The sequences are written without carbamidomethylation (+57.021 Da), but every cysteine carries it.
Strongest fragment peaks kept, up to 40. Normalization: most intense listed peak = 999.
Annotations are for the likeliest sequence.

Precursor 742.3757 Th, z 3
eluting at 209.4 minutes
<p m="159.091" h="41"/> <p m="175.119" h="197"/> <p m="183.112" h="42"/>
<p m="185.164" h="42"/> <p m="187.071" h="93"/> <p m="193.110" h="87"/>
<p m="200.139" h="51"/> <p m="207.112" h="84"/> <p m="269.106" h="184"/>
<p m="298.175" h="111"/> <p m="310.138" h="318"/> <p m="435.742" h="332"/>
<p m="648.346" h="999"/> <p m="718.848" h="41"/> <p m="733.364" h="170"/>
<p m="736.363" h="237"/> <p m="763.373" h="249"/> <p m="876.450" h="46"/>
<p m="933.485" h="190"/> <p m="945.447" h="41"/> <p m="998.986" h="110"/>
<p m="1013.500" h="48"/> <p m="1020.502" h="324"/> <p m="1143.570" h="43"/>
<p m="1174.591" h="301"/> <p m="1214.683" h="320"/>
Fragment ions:
* 175.119 = y1+ +R
* 648.346 = y6+
* 763.373 = y7+ +D
* 876.450 = y8+ +L
* 933.485 = y9+ +G
* 1020.502 = y10+ +S
* 945.447 = b9+
* 298.175 = b3-H2O+
* 736.363 = parent-H2O+++
* 187.071 = int. EG
Candidate sequences:
1) TTLIEGDNTFLSGLDPAYAAR 0.90
Mods: none; Calculated monoisotopic mass: 2224.1012 Da; From protein: Sulfonate ABC transporter, periplasmic sulfonate-binding protein (PP_3636, Q88GT2); Residues: 346-366

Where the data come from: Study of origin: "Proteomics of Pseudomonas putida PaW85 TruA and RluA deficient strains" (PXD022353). The sample was obtained from Pseudomonas putida KT2440. Conditions of this sample: strain: PaW85 (KT2440 isogenic); material: whole cells; genotype: truA deletion; medium: M9 glucose + casamino acids; time: mid-log phase. Proteolysis was carried out with trypsin. Spectra were acquired on LTQ Orbitrap XL.